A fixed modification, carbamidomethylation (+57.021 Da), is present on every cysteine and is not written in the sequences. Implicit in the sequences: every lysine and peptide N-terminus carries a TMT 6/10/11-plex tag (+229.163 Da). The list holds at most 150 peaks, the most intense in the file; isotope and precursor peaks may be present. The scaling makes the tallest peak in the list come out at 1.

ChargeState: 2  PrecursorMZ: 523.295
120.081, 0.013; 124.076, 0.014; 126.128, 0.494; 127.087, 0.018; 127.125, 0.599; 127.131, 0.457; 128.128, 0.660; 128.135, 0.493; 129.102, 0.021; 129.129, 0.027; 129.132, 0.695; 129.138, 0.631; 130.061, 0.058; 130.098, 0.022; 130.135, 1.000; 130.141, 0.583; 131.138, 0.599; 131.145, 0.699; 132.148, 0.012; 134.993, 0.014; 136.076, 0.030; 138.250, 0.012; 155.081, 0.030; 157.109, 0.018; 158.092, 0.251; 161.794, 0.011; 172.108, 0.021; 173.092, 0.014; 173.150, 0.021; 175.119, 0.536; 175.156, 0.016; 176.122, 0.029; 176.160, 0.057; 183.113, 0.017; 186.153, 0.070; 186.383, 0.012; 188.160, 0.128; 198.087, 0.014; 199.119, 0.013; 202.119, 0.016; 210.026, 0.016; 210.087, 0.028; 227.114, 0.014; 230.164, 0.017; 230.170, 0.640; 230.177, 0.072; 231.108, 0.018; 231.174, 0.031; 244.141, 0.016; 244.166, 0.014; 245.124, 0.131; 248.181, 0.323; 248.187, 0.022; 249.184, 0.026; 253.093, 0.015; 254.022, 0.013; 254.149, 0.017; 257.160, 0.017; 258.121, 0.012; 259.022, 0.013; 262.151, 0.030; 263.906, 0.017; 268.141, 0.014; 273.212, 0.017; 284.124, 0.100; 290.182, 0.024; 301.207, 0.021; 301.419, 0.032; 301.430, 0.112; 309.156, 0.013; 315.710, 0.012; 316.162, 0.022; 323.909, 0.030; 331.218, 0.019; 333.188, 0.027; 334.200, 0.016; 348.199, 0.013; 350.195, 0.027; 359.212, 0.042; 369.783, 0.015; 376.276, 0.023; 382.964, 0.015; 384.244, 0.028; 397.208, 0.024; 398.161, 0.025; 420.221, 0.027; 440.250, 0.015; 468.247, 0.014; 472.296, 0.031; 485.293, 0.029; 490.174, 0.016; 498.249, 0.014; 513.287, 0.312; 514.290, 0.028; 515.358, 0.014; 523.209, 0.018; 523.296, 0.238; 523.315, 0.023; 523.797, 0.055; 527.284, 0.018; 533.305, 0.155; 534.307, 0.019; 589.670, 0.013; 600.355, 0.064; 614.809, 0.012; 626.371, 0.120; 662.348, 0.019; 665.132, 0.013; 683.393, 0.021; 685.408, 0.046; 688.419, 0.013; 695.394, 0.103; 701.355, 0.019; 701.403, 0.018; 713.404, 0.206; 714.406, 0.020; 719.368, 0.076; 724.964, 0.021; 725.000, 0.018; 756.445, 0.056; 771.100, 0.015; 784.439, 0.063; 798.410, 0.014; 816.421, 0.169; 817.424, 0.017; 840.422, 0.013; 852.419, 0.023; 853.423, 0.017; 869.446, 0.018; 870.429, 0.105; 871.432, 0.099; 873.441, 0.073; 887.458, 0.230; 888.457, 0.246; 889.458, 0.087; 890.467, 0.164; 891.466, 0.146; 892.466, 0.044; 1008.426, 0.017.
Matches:
  PGELSASR, 0.99
Modified residues: only the fixed ones; Intensity explained: 73%; Backbone bonds with an ion: 7 of 7; From protein: Ras-specific guanine nucleotide-releasing factor 1 (Rasgrf1, P27671); Residues whose order the peaks leave open: none
Assignments: y(1) 175.12, y(2) 262.15, y(3) 333.19, y(4) 420.22, y(5) 533.31, y(6) 662.35, y(7) 719.37, b(2) 384.24, b(3) 513.29, b(4) 626.37, b(5) 713.40, b(6) 784.44, y(1)-H2O 157.11, y(1)-NH3 158.09, y(2)-H2O 244.14, y(2)-NH3 245.12, y(3)-NH3 316.16, y(7)-H2O 701.36, b(5)-H2O 695.39, a(3) 485.29, a(5) 685.41, a(6) 756.45, prec(2+) 523.30, tag ion 230.17, reporter 126.13, reporter 127.13, reporter 127.13, reporter 128.13, reporter 128.14, reporter 129.13, reporter 129.13, reporter 129.14, reporter 130.14, reporter 130.14, reporter 131.14, reporter 131.15, reporter 13C 132.15, y(1) 13C 176.12, tag ion 13C 231.17, b(3) 13C 514.29, prec(2+) 13C 523.80, y(5) 13C 534.31, b(5) 13C 714.41

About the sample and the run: Derived from Mus musculus. Sample details: run type: fraction series; material: hippocampus; time: 12 months of age; extract: RIPA-insoluble fraction (8 M urea, 2% SDS); tmt mix: wild type and N40K transgenic; fraction: 32. Digestion protease: trypsin. MS2 spectra: HCD, acquired on Q Exactive HF.